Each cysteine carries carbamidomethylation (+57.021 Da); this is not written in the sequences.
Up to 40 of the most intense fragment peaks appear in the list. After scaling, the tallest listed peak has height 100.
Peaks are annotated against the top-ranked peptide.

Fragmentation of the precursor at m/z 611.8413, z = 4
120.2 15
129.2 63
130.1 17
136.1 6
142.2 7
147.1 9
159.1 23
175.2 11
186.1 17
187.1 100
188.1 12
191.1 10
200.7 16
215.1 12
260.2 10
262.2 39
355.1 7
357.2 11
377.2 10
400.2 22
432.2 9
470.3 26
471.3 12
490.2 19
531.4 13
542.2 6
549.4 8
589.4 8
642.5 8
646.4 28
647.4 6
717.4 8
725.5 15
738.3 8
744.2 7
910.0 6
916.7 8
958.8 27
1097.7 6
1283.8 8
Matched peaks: 147.1 -> y1 +K, 260.2 -> y2 +L, 470.3 -> y4 +PL, 725.5 -> y7 +GVV, 1097.7 -> y10 +EDK, 549.4 -> y10(2+), 1283.8 -> y11 +W, 642.5 -> y11(2+), 910.0 -> y16(2+), 958.8 -> y17(2+) +P, 744.2 -> y20(3+) +EGK, 215.1 -> b2 +TI, 357.2 -> b7(2+), 129.2 -> y1-H2O, 187.1 -> a2, 136.1 -> immonium Y, 159.1 -> immonium W
Proposed peptide: TIEGKPSATYLWEDKGVVPLLK (secure, 99%)
Molecular formula: C114H182N26O33; Error: -0.1 ppm; Explained intensity: 53%; From protein: Fructose-bisphosphate aldolase class 1 (MSMEG_3507, A0QY23); Organism: Mycolicibacterium smegmatis; Precursor neutral mass: 2443.336 Da; Residues whose order the peaks leave open: T1-I2, E3-K5, A8-L11, E13-K15, G16-V18, P19-L20

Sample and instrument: Derived from Mycolicibacterium smegmatis. Experimental condition: material: whole cells; medium: Middlebrook 7H9; time: mid-exponential phase (OD600 0.8); genotype: nagA deletion mutant. Digestion of the proteins employed trypsin. The spectra were recorded on Orbitrap Fusion. Expect fragment mass errors of up to 0.5 m/z.